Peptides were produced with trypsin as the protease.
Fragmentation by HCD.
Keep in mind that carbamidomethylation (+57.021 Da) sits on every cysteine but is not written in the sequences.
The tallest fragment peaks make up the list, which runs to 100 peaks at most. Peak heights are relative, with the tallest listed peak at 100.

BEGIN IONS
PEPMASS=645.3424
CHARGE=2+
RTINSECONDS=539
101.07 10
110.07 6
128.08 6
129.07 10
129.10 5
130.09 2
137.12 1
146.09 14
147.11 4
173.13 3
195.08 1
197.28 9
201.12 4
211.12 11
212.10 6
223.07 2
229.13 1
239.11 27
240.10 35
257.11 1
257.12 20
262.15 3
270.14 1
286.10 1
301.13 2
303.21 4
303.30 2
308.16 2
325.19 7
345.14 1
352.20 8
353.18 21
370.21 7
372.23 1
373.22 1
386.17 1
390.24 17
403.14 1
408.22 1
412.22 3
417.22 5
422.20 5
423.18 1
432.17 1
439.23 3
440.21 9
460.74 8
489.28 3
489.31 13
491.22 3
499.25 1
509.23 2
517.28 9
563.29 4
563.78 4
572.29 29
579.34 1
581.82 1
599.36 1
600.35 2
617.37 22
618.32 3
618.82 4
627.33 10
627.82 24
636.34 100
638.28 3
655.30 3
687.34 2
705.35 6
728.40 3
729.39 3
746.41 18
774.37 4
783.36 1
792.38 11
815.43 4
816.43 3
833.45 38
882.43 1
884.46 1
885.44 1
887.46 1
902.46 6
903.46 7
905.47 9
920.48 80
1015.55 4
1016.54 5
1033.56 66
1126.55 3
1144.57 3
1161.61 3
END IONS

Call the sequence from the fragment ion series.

Precursor m/z 645.3424, charge 2+, neutral mass 1288.670 Da.

y ladder (C-terminus first), start = water + proton (19.018):
y1 147.11: +128.09 = K
y2 303.21: +156.10 = R
y3 390.24: +87.03 = S
y4 489.31: +99.07 = V
y5 617.37: +128.06 = Q
y6 746.41: +129.04 = E
y7 833.45: +87.04 = S
y8 920.48: +87.03 = S
y9 1033.56: +113.08 = L/I
y10 1161.61: +128.05 = Q
Step from the last y ion to MH+: 128.07 = Q

For the b series, read from the N-terminus and start from a proton (1.007):
b2 257.12: +256.11 = a mass that would fit Q + Q
b3 370.21: +113.09 = L/I

Match: QQLSSEQVSRK, calculated mass 1288.674 Da. Note that the steps do not separate L from I.

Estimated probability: 99%
Peak annotations: a1 101.07 | y1-H2O 129.10 | y1-NH3 130.09 | y1 147.11 | internal LS-CO 173.13 | internal LS 201.12 | a2 229.13 | b2-H2O 239.11 | b2-NH3 240.10 | b2 257.12 | y2 303.21 | internal SEQ 345.14 | b3-H2O 352.20 | b3-NH3 353.18 | b3 370.21 | y3-H2O 372.23 | y3-NH3 373.22 | y3 390.24 | y7-H2O++ 408.22 | y7++ 417.22 | internal SSEQ 432.17 | b4-H2O 439.23 | b4-NH3 440.21 | y8++ 460.74 | y4 489.31 | y9++ 517.28 | b10-H2O++ 563.29 | b10-NH3++ 563.78 | b10++ 572.29 | y5-H2O 599.36 | y5-NH3 600.35 | y5 617.37 | precursor-H2O++ 636.34 | b6-H2O 655.30 | y6-H2O 728.40 | y6-NH3 729.39 | y6 746.41 | b7-H2O 783.36 | y7-H2O 815.43 | y7-NH3 816.43 | y7 833.45 | b8-H2O 882.43 | y8-H2O 902.46 | y8-NH3 903.46 | y8 920.48 | y9-H2O 1015.55 | y9-NH3 1016.54 | y9 1033.56 | b10-NH3 1126.55 | y10 1161.61